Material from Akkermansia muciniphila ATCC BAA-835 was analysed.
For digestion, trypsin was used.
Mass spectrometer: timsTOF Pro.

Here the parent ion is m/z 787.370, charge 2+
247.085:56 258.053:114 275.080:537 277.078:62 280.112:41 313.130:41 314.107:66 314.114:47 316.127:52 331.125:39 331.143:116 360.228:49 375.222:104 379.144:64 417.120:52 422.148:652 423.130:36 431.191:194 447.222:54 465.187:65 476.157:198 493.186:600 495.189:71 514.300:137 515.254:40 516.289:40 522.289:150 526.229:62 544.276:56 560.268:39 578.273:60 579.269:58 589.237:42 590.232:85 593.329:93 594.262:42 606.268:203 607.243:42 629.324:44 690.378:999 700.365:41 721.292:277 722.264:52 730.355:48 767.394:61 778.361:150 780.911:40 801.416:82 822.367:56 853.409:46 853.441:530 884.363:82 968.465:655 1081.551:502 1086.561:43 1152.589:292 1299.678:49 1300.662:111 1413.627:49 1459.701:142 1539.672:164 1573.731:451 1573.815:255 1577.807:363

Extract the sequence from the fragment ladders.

Given a precursor m/z of 787.370 and a charge of 2+, the neutral mass equals 1572.725 Da.

With water plus a proton (19.018) as the starting point, the y ladder from the C-terminus reads:
y 375.222: +356.204 = unidentified residues
y 522.289: +147.067 = F
y 593.329: +71.040 = A
y 690.378: +97.049 = P
y 853.441: +163.063 = Y
y 968.465: +115.024 = D
y 1081.551: +113.086 = L/I
y 1152.589: +71.038 = A
y 1459.701: +307.112 = a mass that would fit C(+57.02) + F
The whole peptide (MH+) lies 114.03 above the last y ion, matching N

b series, N-terminal end first, starting from the mass of a proton (1.007):
b2 275.080: +274.073 = a mass that would fit C(+57.02) + N
b3 422.148: +147.068 = F
b4 493.186: +71.038 = A
b5 606.268: +113.082 = L/I
b6 721.292: +115.024 = D
b7 884.363: +163.071 = Y

Joining the ladders at b 275.080 and y 1459.701: 160.04 = C(+57.02)

That gives NC[+57.0215]FALDYPAF[356.204 Da]; these steps do not settle the rest. I and L are not distinguished.

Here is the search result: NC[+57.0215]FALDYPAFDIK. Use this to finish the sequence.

356.204 = DIK (calculated 356.206)
Its calculated mass is 1572.728 Da, and the precursor gives 1572.725.

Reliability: 0.99
Interpreted peaks: 375.222 y3+, 522.289 y4+, 593.329 y5+, 690.378 y6+, 853.441 y7+, 968.465 y8+, 1081.551 y9+, 1152.589 y10+, 1299.678 y11+, 1459.701 y12+, 730.355 y12++, 275.080 b2+, 422.148 b3+, 493.186 b4+, 606.268 b5+, 721.292 b6+, 884.363 b7+, 258.053 b2-NH3+, 476.157 b4-NH3+, 589.237 b5-NH3+, 247.085 a2+, 465.187 a4+, 578.273 a5+, 778.361 precursor-H2O++, 1573.731 precursor+, 379.144 int(C[+57.0215]FA), 431.191 int(PAFD), 447.222 int(FALD), 544.276 int(PAFDI)